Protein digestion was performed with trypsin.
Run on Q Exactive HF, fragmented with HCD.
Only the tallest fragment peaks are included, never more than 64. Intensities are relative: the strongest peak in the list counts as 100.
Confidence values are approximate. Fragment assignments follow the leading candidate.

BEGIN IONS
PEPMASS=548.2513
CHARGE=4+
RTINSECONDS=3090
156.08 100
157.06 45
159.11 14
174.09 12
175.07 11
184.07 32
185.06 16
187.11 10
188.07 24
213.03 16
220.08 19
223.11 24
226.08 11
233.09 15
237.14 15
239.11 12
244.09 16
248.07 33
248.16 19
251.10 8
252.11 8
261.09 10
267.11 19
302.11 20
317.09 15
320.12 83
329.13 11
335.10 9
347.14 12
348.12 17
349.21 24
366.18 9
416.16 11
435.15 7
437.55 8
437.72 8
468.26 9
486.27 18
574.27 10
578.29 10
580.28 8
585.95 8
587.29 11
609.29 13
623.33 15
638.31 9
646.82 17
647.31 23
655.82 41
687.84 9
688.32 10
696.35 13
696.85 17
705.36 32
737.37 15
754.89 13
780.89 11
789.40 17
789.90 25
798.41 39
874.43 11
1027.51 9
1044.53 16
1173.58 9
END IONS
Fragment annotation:
320.12: a3
157.06: a2
655.82: y11++
798.41: y14++
248.07: int SC[Carbamidomethyl]
705.36: y12++
789.90: y14-NH3++
223.11: int SY-CO
349.21: y3
647.31: y11-NH3++
220.08: int SC[Carbamidomethyl]-CO
248.16: y2
267.11: int HE
486.27: y4
348.12: b3
646.82: y11-H2O++
696.85: y12-NH3++
789.40: y14-H2O++
185.06: b2
1044.53: y9
623.33: y5
237.14: int VH
233.09: int SY-H2O
317.09: int SC[Carbamidomethyl]S-H2O
737.37: y6
159.11: int SV-CO
754.89: y13++
696.35: y12-H2O++
347.14: int C[Carbamidomethyl]SV
239.11: int HT
874.43: y7
329.13: int C[Carbamidomethyl]SV-H2O
587.29: y10++
187.11: int SV
578.29: y10-H2O++
366.18: int VHE
1027.51: y9-NH3
1173.58: y10
335.10: int SC[Carbamidomethyl]S
468.26: y4-H2O
437.72: y7++
437.55: y11+++
252.11: int HN
585.95: y15+++
251.10: int SY
435.15: b4
Match: N[Ammonia-loss]SYSC[Carbamidomethyl]SVVHEGLHNHHTTK - 60%
Precursor neutral mass: 2188.976 Da